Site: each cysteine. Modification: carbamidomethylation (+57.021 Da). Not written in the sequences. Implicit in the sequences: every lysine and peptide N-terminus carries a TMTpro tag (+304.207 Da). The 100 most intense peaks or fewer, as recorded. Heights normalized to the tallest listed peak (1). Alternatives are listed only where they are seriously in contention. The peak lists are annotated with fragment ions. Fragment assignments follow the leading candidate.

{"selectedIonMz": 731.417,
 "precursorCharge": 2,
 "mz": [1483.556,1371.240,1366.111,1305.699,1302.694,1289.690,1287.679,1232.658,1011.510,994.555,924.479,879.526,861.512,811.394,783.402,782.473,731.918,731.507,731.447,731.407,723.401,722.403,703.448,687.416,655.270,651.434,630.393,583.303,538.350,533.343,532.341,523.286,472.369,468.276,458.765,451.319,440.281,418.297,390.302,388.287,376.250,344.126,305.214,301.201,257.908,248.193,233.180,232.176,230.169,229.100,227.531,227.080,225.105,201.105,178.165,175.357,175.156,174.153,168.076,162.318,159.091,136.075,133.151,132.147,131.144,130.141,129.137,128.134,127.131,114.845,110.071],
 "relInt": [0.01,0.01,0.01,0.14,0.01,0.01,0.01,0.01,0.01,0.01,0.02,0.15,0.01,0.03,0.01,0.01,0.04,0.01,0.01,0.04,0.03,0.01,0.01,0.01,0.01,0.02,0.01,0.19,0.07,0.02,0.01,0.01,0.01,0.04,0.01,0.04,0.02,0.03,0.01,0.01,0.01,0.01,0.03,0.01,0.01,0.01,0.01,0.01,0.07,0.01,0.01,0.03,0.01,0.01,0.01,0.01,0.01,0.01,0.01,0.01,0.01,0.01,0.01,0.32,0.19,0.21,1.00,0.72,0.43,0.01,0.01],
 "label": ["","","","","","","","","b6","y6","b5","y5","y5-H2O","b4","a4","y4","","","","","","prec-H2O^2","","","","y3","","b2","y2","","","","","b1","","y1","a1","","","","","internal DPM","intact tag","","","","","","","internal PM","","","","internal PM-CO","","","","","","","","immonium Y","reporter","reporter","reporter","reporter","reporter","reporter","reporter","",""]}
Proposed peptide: YDPMISK
Confidence: confident
Also possible: none close
PTMs: only the fixed ones; Formula: C54[13C]14H110N10[15N]4O18S; Bonds covered: 6 of 6; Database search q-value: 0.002; Protein: Propionyl-CoA carboxylase alpha chain, mitochondrial (Pcca, A0A8I6A8G9); Residues: 456-462; Species: Rattus norvegicus; Order not fixed by the main ion series: none

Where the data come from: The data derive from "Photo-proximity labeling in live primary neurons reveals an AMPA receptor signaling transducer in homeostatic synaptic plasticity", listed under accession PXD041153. Sample species: Rattus norvegicus. Experimental condition: material: primary neurons. Proteolytic enzyme: trypsin. Measured on Orbitrap Exploris 480. Fragment peaks have been charge-reduced to 1+ wherever their charge could be determined.